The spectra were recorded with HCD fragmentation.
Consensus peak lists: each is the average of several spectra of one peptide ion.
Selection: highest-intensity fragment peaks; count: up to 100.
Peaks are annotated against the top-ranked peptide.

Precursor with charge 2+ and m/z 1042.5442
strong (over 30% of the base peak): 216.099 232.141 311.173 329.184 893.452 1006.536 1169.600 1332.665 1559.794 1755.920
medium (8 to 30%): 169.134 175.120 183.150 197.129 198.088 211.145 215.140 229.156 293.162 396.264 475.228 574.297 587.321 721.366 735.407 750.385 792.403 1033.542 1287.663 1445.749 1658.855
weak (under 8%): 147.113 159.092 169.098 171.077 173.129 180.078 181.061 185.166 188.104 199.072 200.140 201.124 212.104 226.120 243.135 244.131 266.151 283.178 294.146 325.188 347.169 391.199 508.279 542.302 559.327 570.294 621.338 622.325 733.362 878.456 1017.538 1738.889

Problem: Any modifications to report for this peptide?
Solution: No.

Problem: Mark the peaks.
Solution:
mz,ion
175.120,y1 +R
232.141,y2 +G
347.169,y3 +D
475.228,y5 +GA
574.297,y6 +V
721.366,y7 +F
792.403,y8 +A
893.452,y9 +T
1006.536,y10 +L
1169.600,y11 +Y
1332.665,y12 +Y
1445.749,y13 +L
1559.794,y14 +N
1658.855,y15 +V
1755.920,y16 +P
878.456,y16 2+
216.099,b2 +QS
329.184,b3 +I
1738.889,y16-NH3
198.088,b2-H2O
199.072,b2-NH3
311.173,b3-H2O
508.279,b5-NH3
621.338,b6-H2O
622.325,b6-NH3
735.407,b7-NH3
188.104,a2
1033.542,parent-H2O 2+
169.134,int PV-CO
173.129,int SI-CO
183.150,int IP-CO
197.129,int PV
201.124,int SI
211.145,int IP
215.140,int LT
391.199,int NLY
587.321,int PVNLY
750.385,int PVNLYY

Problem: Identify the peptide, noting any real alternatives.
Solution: QSIPVNLYYLTAFVGADGR 99%

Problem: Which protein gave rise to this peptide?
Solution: Probable L,D-transpeptidase YcbB (ycbB, P22525), residues 568 to 586.

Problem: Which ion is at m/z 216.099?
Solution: mz=216.099; ion=b2; description=the first 2 residues (QS), charge 1+

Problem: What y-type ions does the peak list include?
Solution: y1, y2, y3, y5, y6, y7, y8, y9, y10, y11, y12, y13, y14, y15 and y16.